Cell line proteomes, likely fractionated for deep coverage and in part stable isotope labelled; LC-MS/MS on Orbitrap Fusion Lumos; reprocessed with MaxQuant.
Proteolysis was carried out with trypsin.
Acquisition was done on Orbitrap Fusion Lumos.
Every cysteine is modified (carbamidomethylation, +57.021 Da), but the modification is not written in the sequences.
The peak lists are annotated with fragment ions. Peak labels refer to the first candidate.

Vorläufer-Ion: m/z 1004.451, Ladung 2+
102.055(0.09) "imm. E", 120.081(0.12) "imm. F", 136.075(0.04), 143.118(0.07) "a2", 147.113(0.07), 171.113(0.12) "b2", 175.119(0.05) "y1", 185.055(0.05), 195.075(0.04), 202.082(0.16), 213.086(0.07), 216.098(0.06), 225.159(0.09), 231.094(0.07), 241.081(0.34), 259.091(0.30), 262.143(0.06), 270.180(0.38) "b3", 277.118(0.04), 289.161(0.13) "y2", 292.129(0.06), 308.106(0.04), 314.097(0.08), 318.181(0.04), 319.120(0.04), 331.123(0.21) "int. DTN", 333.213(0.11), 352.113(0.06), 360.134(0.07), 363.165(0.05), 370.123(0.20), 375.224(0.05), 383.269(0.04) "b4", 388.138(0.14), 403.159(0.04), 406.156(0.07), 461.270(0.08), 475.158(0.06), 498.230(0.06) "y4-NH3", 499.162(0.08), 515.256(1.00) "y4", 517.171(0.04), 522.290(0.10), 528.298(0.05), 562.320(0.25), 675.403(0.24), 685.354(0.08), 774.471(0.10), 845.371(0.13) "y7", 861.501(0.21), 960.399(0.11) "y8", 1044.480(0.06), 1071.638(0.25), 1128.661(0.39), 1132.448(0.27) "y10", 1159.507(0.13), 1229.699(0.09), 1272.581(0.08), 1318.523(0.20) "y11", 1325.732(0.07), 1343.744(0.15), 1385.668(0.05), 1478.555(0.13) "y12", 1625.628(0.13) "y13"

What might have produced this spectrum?
GLVIFCWGDDTNDPENR (prob. 99%)

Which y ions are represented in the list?
y1, y2, y4, y7, y8, y10, y11, y12 and y13.

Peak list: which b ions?
b2, b3 and b4.

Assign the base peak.
m/z 515.256 is assigned as y4, that is, the last 4 residues (PENR), charge 1+.

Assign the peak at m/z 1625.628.
It is y13 at m/z 1625.628: the last 13 residues (FCWGDDTNDPENR), charge 1+.